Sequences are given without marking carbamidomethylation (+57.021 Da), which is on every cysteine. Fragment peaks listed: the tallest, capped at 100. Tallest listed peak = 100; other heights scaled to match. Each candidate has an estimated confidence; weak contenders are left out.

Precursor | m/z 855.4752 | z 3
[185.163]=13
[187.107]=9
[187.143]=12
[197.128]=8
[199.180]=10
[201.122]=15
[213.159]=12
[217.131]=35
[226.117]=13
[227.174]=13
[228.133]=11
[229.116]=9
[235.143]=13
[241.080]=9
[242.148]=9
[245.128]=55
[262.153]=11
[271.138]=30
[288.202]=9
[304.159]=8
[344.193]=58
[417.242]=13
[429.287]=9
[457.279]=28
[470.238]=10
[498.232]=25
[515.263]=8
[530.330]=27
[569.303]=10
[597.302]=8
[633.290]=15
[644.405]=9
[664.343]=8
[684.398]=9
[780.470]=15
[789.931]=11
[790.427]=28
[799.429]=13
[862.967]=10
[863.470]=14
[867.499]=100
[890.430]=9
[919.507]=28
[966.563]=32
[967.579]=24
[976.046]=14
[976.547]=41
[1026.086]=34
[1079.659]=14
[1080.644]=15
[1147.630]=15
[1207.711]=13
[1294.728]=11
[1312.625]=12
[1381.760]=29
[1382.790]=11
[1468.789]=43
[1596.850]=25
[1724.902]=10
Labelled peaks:
y2 304.159
y3 417.242
y4 530.330
y6 780.470
y7 867.499
y8 966.563
y9 1079.659
y10 1207.711
y11 1294.728
y12 1381.760
y13 1468.789
y14 1596.850
y15 1724.902
y15++ 862.967
y16++ 919.507
y17++ 976.046
y20++ 1147.630
b3 271.138
b5 515.263
y14-H2O++ 789.931
y14-NH3++ 790.427
b5-NH3 498.232
b6-NH3 597.302
internal-VL-CO 185.163
internal-VS 187.107
internal-LL-CO 199.180
internal-VL 213.159
internal-PF-CO 217.131
internal-LL 227.174
internal-LQ 242.148
internal-PF 245.128
internal-PFV 344.193
internal-PFVL 457.279
y15++ isotope 863.470
Candidate sequences:
#1 VGNPFVLLQQSSSQLVSHLLLER, probability 0.99
Modified residues: none
Molecular formula: C115H190N32O34
Theoretical neutral mass: 2563.4122 Da
Precursor mass error: -3.3 ppm
Matched intensity: 70%
Backbone bonds with an ion: 17 of 22
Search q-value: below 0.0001
Protein match: Zinc finger FYVE domain-containing protein 26 (Zfyve26, Q5DU37)
Organism: Mus musculus
Neutral mass: 2563.404 Da
Residues the ladder does not order: V1-N3, P4-F5, H18-L19, E22-R23

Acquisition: The sample under study is from Mus musculus. Conditions of this sample: treatment: proximity labeling with Lamp1 bait. Proteins were subjected to digestion with trypsin. Instrument = Q Exactive; fragmentation = HCD.